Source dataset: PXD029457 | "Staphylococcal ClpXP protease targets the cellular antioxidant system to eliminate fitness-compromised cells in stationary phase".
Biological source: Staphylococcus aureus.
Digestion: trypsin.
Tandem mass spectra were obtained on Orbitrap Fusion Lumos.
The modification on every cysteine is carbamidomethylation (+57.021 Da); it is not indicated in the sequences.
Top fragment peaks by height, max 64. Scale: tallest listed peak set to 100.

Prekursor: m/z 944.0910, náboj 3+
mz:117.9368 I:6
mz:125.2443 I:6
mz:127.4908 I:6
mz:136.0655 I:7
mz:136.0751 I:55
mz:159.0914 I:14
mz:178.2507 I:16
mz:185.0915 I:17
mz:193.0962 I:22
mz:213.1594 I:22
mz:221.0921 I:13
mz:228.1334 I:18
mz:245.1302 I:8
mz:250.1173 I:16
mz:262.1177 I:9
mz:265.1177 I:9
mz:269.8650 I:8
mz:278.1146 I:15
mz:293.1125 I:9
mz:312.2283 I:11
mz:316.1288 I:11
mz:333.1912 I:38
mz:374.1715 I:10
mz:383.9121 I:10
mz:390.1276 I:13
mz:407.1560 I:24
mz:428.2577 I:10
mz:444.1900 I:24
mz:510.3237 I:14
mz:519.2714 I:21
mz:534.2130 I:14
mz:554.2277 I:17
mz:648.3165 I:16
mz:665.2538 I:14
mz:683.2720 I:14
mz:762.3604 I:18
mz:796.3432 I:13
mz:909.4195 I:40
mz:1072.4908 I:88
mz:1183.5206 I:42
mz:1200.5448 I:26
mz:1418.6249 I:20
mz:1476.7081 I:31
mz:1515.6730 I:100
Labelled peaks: 333.19 = y2; 519.27 = y3; 648.32 = y4; 762.36 = y5; 909.42 = y6; 1072.49 = y7; 1200.54 = y8; 1418.62 = y10; 1515.67 = y11; 221.09 = b2; 683.27 = b6; 796.34 = b7; 1183.52 = y8-NH3; 534.21 = b5-H2O; 665.25 = b6-H2O; 193.10 = a2; 185.09 = int(PS); 228.13 = int(IN); 245.13 = int(ML); 250.12 = int(NY-CO); 262.12 = int(FN); 265.12 = int(YT); 278.11 = int(NY); 293.11 = int(YE); 316.13 = int(EW); 374.17 = int(EML); 407.16 = int(NYE); 444.19 = int(PSMQ); 554.23 = int(YFNE); 136.08 = Y immonium; 159.09 = W immonium
Call: GYTTEMLINYEPSMQYFNEWWK, 0.99
PTMs: none
Formula: C132H180N28O38S2
Error: +2.0 ppm
Matched intensity: 82%
Backbone bonds with an ion: 12 of 21
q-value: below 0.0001
From protein: Glucose-6-phosphate isomerase (pgi, P64194)
Residues: 259-280
Species: Staphylococcus aureus
Order taken from the database: G1-Y2, T3-M6, I8-E11, S13-M14, W21-K22